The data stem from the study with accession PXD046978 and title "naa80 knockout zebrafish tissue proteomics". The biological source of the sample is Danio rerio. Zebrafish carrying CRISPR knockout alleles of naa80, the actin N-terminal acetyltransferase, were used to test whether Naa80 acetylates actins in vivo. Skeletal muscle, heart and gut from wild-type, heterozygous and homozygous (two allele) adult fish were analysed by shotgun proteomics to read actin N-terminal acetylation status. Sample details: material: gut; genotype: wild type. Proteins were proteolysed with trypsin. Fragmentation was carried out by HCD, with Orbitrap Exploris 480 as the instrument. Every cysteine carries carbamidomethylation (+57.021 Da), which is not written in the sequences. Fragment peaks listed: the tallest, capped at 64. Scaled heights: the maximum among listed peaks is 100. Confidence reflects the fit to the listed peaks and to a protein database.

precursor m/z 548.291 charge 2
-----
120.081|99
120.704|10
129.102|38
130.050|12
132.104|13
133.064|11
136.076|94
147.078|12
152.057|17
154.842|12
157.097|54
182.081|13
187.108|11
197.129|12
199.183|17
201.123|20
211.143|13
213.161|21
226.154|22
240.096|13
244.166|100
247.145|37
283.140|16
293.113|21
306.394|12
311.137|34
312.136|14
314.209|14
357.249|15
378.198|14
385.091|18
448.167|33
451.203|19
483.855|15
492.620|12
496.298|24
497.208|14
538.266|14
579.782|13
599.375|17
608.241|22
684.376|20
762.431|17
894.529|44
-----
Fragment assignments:
244.166,y2
357.249,y3
599.375,y5
762.431,y6
497.208,b4
129.102,y1-H2O
226.154,y2-H2O
608.241,b5-H2O
120.081,Imm-F
136.076,Imm-Y
First choice: EGFYEIIPK (very high)
Modified residues: none
Elemental formula: C53H78N10O15
Calculated mass: 1094.5648 Da
Share of listed intensity explained: 41%
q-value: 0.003
Protein: E3 ubiquitin-protein ligase HUWE1 isoform X1 (huwe1, A0AC58IK23)
Position in protein: 4423-4431
Taxon: Danio rerio
Cleavage: one end was not made by the enzyme
Order not shown by the fragments: E1-F3, E5-I6, P8-K9